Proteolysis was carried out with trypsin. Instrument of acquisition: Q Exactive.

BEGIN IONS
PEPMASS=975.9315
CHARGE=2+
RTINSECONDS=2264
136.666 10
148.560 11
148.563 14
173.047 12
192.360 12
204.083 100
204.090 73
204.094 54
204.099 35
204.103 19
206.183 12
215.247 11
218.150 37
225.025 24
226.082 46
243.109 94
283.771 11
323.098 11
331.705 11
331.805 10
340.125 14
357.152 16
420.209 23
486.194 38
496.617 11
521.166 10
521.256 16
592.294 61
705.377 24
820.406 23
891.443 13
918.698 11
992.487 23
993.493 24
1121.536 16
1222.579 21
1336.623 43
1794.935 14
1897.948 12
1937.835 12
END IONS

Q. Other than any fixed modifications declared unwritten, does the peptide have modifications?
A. No reportable modification.

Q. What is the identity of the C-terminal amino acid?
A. It is lysine (K).

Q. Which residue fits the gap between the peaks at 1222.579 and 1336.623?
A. The gap equals 114.044 and corresponds to asparagine (N), which has a residue mass of 114.043.

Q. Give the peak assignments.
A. 218.15: y2 +AK; 420.21: y4 +SD; 521.26: y5 +T; 592.29: y6 +A; 705.38: y7 +I; 820.41: y8 +D; 891.44: y9 +A; 992.49: y10 +T; 1121.54: y11 +E; 1222.58: y12 +T; 1336.62: y13 +N; 243.11: b2 +NQ; 357.15: b3 +N; 486.19: b4 +E; 226.08: b2-17; 340.13: b3-17; 993.49: y10+i

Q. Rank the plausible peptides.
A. {"NQNEENTETADIATSDAK": "99%"}

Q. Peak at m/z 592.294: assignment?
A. Identity of m/z 592.294: y6 - the last 6 residues (ATSDAK), charge 1+.

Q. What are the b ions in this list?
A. b2, b3 and b4.